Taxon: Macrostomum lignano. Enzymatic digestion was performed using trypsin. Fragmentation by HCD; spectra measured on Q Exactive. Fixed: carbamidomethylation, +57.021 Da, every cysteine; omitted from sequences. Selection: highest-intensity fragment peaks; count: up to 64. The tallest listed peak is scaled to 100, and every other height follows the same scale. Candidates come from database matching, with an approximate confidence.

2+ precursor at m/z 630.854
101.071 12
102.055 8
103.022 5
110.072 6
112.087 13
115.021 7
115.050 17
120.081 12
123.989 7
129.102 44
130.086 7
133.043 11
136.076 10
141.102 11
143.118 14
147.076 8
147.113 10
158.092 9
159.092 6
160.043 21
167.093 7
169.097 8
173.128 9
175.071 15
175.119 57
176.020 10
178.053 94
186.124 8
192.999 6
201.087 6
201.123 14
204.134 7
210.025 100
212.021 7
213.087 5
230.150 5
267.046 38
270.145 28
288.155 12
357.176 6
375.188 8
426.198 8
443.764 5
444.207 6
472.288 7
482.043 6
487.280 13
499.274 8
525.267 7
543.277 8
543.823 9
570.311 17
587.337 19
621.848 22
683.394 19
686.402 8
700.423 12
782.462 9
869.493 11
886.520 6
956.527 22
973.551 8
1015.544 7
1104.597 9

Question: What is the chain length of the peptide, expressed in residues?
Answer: Length: 12 residues.

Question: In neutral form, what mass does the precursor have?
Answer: Neutral mass = 2 × (m/z − 1.00728) = 1259.693 Da.

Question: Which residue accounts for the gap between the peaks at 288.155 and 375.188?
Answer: For a gap of 87.033, the match is serine (S), with residue mass 87.032.

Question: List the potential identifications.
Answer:
1) SSISSVIAANRR (near certain)

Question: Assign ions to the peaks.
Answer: 112.087 imm. R-NH3; 147.076 a2; 158.092 y1-NH3; 175.071 b2; 175.119 y1; 270.145 b3-H2O; 288.155 b3; 357.176 b4-H2O; 375.188 b4; 443.764 y8²⁺; 444.207 b5-H2O; 487.280 y9²⁺; 499.274 y4-NH3; 543.277 b6-H2O; 543.823 y10²⁺; 570.311 y5-NH3; 587.337 y5; 621.848 precursor-H2O²⁺; 683.394 y6-NH3; 700.423 y6; 782.462 y7-NH3; 869.493 y8-NH3; 886.520 y8; 956.527 y9-NH3; 973.551 y9